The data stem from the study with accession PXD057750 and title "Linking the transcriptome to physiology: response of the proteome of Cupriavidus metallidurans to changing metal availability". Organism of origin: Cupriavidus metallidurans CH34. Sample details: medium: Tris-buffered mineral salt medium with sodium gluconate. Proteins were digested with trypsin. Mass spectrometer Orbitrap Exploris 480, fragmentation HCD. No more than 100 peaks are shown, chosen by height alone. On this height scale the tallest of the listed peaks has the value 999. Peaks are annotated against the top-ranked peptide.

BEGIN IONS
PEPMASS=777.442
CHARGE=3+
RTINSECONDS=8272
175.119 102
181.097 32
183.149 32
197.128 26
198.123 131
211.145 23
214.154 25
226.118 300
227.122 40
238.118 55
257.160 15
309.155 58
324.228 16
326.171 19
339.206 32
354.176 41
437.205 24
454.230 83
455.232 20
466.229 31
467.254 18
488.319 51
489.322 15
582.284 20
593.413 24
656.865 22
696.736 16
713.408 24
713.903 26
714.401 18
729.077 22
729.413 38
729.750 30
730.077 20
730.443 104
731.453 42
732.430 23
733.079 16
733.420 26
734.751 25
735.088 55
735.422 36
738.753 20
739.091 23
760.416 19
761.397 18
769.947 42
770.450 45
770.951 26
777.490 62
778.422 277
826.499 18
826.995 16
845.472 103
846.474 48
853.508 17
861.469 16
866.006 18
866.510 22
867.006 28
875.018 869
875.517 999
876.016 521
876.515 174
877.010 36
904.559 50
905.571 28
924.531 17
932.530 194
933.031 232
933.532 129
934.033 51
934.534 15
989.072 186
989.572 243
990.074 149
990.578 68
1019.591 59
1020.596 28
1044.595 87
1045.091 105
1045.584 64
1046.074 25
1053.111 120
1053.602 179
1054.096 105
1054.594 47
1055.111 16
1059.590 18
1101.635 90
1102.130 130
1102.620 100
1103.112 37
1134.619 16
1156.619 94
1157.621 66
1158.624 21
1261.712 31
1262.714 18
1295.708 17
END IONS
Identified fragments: 175.119 is y(1); 183.149 is int(PI-CO); 197.128 is int(PV); 198.123 is a(2); 211.145 is int(PI); 226.118 is b(2); 227.122 is b(2) 13C; 257.160 is y(2)-NH3; 324.228 is int(PIL); 326.171 is int(IDP); 354.176 is b(3); 454.230 is int(PQID); 455.232 is int(PQID) 13C; 488.319 is y(4); 489.322 is y(4) 13C; 582.284 is b(5); 593.413 is int(PILLR); 656.865 is y(11)^2; 713.408 is y(12)^2; 730.443 is y(6); 734.751 is y(19)^3; 735.088 is y(19)^3 13C; 735.422 is y(19)^3 13C2; 769.947 is y(13)^2; 770.450 is y(13)^2 13C; 770.951 is y(13)^2 13C2; 845.472 is y(7); 846.474 is y(7) 13C; 866.006 is y(15)-H2O^2; 866.510 is y(15)-NH3^2; 867.006 is y(15)-NH3^2 13C; 875.018 is y(15)^2; 875.517 is y(15)^2 13C; 876.016 is y(15)^2 13C2; 876.515 is y(15)^2 13C3; 932.530 is y(16)^2; 933.031 is y(16)^2 13C; 933.532 is y(16)^2 13C2; 934.033 is y(16)^2 13C3; 989.072 is y(17)^2; 989.572 is y(17)^2 13C; 990.074 is y(17)^2 13C2; 990.578 is y(17)^2 13C3; 1044.595 is y(18)-NH3^2; 1045.091 is y(18)-NH3^2 13C; 1053.111 is y(18)^2; 1101.635 is y(19)^2; 1102.130 is y(19)^2 13C; 1156.619 is y(10); 1157.621 is y(10) 13C; 1158.624 is y(10) 13C2
Proposed peptide: [Carbamidomethyl]-APQIDPILLRPVDDLELTVR
Match confidence: 85%
Formula: C104H176N28O32 | Theoretical neutral mass: 2329.3005 Da | Source protein: DNA-directed RNA polymerase subunit alpha (rpoA, Q1LI63) | Protein positions: 244-263 | Species: Cupriavidus metallidurans